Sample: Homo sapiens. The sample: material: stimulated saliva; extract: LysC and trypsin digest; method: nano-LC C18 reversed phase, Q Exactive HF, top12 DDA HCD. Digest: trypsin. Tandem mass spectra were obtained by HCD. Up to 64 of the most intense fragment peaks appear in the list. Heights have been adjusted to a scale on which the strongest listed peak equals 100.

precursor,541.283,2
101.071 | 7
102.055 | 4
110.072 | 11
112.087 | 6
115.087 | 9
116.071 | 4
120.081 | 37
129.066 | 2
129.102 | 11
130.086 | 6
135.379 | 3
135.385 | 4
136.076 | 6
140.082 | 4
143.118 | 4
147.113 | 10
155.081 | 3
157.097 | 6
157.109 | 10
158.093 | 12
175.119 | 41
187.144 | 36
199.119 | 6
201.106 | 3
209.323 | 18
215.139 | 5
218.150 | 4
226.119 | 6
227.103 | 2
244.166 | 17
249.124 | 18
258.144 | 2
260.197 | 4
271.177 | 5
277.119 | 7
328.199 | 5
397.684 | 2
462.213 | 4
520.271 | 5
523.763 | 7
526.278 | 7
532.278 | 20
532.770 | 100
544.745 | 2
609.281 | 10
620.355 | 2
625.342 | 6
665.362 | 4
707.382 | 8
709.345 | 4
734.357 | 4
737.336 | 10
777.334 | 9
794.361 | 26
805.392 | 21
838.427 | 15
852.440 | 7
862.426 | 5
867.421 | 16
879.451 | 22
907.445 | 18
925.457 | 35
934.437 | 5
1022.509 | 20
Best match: RSMSFQGIR 99%
Modifications: none | Monoisotopic mass: 1080.5498 Da | Intensity explained: 56% | Protein's organism: Homo sapiens | Neutral mass: 1080.551 Da | Order not fixed by the main ion series: none
Assigned peaks: 175.119 y1 | 620.355 y5 | 707.382 y6 | 838.427 y7 | 925.457 y8 | 462.213 b4 | 609.281 b5 | 737.336 b6 | 794.361 b7 | 397.684 b7^2+ | 907.445 b8 | 157.109 y1-H2O | 158.093 y1-NH3 | 271.177 y2-NH3 | 328.199 y3-NH3 | 777.334 b7-NH3 | 709.345 a6 | 879.451 a8 | 532.278 prec-H2O^2+ | 532.770 prec-NH3^2+ | 101.071 imm. Q | 112.087 imm. R-NH3 | 120.081 imm. F